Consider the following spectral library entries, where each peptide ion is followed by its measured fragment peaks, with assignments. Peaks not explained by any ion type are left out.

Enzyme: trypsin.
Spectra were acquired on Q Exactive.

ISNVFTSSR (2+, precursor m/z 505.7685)
    897.445(61) <y8>
    810.411(39) <y7>
    597.299(100) <y5>
    450.232(30) <y4>
    315.165(24) <b3>
    201.124(14) <b2>
    175.119(35) <y1>
    173.128(23) <a2>
    120.081(33) <imm(F)>
Confidence: confident, 99%

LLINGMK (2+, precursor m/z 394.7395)
    562.302(73) <y5>
    449.218(56) <y4>
    432.190(17) <y4-NH3>
    335.176(39) <y3>
    303.112(9) <int. NGM>
    285.156(45) <int. ING>
    278.154(15) <y2>
    228.135(10) <int. IN>
    227.175(27) <b2>
    200.139(28) <int. IN-CO>
    199.181(100) <a2>
    172.072(18) <int. NG>
    147.113(100) <y1>
    130.086(52) <y1-NH3>
    129.103(83) <y1-H2O>
    104.053(12) <imm(M)>
Confidence: confident, 98%

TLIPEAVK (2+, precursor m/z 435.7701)
    656.401(12) <y6>
    543.315(44) <y5>
    446.261(4) <y4>
    428.253(2) <y4-H2O>
    411.225(6) <int. IPEA>
    397.209(15) <int. PEAV>
    340.188(2) <int. IPE>
    317.219(13) <y3>
    298.141(44) <int. PEA>
    246.182(6) <y2>
    227.103(22) <int. PE>
    215.140(31) <b2>
    211.145(2) <int. IP>
    201.088(3) <int. EA>
    199.108(7) <int. PE-CO>
    187.145(100) <a2>
    183.150(2) <int. IP-CO>
    147.113(12) <y1>
    130.087(5) <y1-NH3>
Confidence: confident, 99%